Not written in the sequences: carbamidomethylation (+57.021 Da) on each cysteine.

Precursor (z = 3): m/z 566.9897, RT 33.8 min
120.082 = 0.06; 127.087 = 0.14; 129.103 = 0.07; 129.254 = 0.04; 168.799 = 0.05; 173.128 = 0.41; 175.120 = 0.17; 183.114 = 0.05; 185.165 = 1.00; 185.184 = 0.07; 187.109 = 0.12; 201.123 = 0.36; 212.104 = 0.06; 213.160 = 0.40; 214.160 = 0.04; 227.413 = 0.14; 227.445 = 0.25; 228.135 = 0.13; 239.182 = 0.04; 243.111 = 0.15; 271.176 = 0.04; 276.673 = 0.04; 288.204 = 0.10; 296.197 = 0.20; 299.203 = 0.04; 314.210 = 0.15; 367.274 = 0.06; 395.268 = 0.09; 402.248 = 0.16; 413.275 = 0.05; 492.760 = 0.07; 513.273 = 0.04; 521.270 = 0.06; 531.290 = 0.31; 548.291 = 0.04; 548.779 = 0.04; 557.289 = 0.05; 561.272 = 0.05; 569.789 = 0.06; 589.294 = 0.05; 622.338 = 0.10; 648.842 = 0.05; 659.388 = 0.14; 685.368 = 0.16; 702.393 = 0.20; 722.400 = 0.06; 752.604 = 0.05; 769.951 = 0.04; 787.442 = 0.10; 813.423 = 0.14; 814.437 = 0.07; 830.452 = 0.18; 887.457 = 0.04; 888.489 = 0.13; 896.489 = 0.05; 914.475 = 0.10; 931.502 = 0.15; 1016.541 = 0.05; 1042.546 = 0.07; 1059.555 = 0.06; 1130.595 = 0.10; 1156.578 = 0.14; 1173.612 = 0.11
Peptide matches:
1. VLTVINQTQK(+43.01)ENLR	highly likely
Error: +2.8 ppm
Share of listed intensity explained: 67%
Backbone bonds with an ion: 12 of 13
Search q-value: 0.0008
Protein: Large ribosomal subunit protein uL29 (RPL35, P42766)
Species: Homo sapiens
Measured neutral mass: 1697.947 Da
Fragment matches:
175.120	y1
288.204	y2
402.248	y3
531.290	y4
702.393	y5
830.452	y6
931.502	y7
1059.555	y8
1173.612	y9
213.160	b2
314.210	b3
413.275	b4
271.176	y2-NH3
513.273	y4-H2O
685.368	y5-NH3
813.423	y6-NH3
914.475	y7-NH3
1042.546	y8-NH3
521.270	y8-H2O²⁺
1156.578	y9-NH3
296.197	b3-H2O
395.268	b4-H2O
185.165	a2
173.128	int. TV-CO
183.114	int. TV-H2O
201.123	int. TV
228.135	int. IN
243.111	int. NQ

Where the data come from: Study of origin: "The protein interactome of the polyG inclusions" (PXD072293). In terms of species, the sample is from Homo sapiens. Sample details: strain: HEK293T; material: cells; genotype: nuclear polyG-EGFP overexpression; treatment: transfection with polyG-EGFP plasmid; time: 48 hours post transfection; extract: purified sarcosyl-insoluble inclusion fraction. Protease for the digest: trypsin. MS/MS on timsTOF Pro, fragmentation by HCD.